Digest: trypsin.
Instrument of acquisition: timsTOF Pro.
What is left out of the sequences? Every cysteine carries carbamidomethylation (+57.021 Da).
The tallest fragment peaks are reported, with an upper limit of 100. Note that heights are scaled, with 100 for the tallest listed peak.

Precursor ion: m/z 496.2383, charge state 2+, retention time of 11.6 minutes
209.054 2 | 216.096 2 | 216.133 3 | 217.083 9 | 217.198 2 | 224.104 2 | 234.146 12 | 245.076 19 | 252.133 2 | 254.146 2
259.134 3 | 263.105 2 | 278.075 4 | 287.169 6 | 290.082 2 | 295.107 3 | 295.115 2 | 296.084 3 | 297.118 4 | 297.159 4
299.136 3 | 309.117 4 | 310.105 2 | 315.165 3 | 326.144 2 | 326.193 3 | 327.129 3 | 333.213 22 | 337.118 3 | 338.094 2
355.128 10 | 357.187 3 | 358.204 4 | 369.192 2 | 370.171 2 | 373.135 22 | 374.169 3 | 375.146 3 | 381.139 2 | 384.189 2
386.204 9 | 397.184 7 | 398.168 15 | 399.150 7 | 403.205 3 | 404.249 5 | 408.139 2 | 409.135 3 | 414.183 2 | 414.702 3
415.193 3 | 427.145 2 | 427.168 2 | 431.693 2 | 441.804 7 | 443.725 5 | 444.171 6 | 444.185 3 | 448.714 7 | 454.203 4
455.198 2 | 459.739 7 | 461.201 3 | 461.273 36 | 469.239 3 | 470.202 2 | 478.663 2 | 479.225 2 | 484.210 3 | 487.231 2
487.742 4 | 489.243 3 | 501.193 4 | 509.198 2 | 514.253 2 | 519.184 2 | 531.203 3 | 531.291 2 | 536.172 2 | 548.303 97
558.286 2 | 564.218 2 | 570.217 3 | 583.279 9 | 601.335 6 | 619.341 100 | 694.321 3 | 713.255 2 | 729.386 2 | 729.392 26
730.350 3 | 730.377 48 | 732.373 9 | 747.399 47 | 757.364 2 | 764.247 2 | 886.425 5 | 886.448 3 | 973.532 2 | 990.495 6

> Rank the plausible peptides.
DEQASGAVSK
Probability correct: 99%

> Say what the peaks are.
m/z 216.096: int. ASG
m/z 216.133: y2-H2O
m/z 217.083: a2
m/z 234.146: y2
m/z 245.076: b2
m/z 315.165: int. SGAV
m/z 333.213: y3
m/z 355.128: b3-H2O
m/z 373.135: b3
m/z 404.249: y4
m/z 427.145: b4-NH3
m/z 444.171: b4
m/z 461.273: y5
m/z 487.231: p-H2O++
m/z 531.203: b5
m/z 548.303: y6
m/z 570.217: b6-H2O
m/z 601.335: y7-H2O
m/z 619.341: y7
m/z 729.392: y8-H2O
m/z 730.377: y8-NH3
m/z 747.399: y8

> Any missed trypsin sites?
No missed sites.